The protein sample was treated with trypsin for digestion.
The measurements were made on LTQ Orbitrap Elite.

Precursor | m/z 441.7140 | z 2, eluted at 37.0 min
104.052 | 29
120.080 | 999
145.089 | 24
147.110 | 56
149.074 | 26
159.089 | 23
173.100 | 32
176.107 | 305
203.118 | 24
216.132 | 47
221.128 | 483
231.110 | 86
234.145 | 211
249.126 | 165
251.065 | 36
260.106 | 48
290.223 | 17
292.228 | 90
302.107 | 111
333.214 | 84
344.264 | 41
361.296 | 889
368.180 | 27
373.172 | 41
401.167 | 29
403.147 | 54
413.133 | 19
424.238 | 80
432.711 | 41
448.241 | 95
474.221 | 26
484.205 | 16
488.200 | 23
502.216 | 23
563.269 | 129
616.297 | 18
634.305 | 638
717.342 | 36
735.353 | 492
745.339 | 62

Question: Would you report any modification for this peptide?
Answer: Nope.

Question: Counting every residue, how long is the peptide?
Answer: A total of 8 residues.

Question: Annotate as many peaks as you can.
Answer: {"234.145": "y2+", "333.214": "y3+", "448.241": "y4+", "563.269": "y5+", "634.305": "y6+", "735.353": "y7+", "368.180": "y7++", "249.126": "b2+", "216.132": "y2-H2O+", "616.297": "y6-H2O+", "717.342": "y7-H2O+", "231.110": "b2-H2O+", "221.128": "a2+", "432.711": "p-H2O++", "401.167": "ADDV internal", "403.147": "TADD internal", "120.080": "imm. F"}

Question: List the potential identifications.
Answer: FTADDVSK
Confidence: secure, 99%

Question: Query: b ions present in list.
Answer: b2.

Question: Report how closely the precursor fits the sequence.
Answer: Referenced to the computed m/z of 441.7138, the error is +0.4 ppm.

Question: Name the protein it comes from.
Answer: GLOBIN domain-containing protein (HPBE_LOCUS3712, A0A183FC19), residues 53 to 60.

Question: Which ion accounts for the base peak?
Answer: m/z 120.080, ion imm. F, the immonium ion of phenylalanine.